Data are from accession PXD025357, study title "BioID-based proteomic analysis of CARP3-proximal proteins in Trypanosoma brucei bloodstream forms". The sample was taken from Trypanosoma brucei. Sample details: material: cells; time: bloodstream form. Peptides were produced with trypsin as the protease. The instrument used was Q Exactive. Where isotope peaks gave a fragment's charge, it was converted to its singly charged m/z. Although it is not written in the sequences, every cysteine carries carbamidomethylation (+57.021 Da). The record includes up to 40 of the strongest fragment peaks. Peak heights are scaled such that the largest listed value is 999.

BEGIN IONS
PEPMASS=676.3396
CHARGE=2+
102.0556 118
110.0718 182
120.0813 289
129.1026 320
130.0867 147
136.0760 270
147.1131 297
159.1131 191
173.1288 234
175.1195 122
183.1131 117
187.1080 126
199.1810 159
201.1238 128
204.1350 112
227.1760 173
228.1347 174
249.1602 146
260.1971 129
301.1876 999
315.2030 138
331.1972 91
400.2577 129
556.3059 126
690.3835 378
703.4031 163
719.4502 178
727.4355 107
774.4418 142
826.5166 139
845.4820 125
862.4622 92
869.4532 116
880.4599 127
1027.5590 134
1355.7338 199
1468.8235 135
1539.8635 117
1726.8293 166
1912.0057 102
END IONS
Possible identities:
#1 ESDSDVLQFALK - 90%
Modified residues: none
Elemental formula: C59H94N14O22
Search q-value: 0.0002
Protein: Proteasome regulatory non-ATP-ase subunit 2 (Tb11.01.0960, Q384A6)
Position in protein: 17-28
Order not fixed by the main ion series: E1-V6, L7-A10
Assigned peaks: {"102.0556": "a1", "120.0813": "F immonium", "129.1026": "y1-H2O", "130.0867": "y1-NH3", "147.1131": "y1", "260.1971": "y2", "719.4502": "y6"}